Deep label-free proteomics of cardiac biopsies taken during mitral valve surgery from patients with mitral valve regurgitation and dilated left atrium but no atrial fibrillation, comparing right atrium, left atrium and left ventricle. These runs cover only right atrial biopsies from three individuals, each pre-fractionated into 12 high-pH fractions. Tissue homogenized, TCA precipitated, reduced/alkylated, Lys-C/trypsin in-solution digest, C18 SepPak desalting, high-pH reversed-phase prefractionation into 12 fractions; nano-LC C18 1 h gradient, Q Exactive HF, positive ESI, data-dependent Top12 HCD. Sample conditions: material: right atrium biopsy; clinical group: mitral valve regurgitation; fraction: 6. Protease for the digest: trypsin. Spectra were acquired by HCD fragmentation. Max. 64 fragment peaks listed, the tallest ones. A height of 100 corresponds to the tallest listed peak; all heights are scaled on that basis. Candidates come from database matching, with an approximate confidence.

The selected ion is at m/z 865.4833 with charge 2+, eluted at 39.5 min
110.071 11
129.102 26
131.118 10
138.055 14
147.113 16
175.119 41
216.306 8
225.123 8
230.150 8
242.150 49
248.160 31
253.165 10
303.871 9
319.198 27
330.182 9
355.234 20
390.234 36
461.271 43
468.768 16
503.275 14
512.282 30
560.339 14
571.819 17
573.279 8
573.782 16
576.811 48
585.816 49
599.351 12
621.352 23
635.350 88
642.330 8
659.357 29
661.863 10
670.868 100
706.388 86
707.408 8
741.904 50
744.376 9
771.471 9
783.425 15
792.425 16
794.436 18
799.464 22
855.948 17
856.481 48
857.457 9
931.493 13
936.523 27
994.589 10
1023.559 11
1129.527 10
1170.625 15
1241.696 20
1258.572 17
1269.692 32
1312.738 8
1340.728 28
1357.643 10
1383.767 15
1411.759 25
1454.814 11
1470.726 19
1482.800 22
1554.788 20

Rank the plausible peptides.
1. LRSLESLHSFVAAATK	0.99

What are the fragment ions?
y1+: 147.113
y2+: 248.160
y3+: 319.198
y4+: 390.234
y5+: 461.271
y6+: 560.339
y7+: 707.408
y8+: 794.436
y9+: 931.493
b5+: 599.351
b7+: 799.464
b8+: 936.523
b8++: 468.768
b9+: 1023.559
b9++: 512.282
b10+: 1170.625
b10++: 585.816
b11+: 1269.692
b11++: 635.350
b12+: 1340.728
b12++: 670.868
b13+: 1411.759
b13++: 706.388
b14+: 1482.800
b14++: 741.904
b15++: 792.425
y1-H2O+: 129.102
y2-H2O+: 230.150
b2-NH3+: 253.165
b9-H2O++: 503.275
b10-H2O++: 576.811
b12-H2O++: 661.863
b15-H2O++: 783.425
a7+: 771.471
a11+: 1241.696
a12+: 1312.738
a13+: 1383.767
a14+: 1454.814
p-H2O++: 856.481
int. VAA: 242.150
Imm-H: 110.071

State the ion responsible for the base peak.
The peak at m/z 670.868 is assigned to b12++, which represents the first 12 residues (LRSLESLHSFVA), charge 2+.

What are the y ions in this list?
y1, y2, y3, y4, y5, y6, y7, y8 and y9.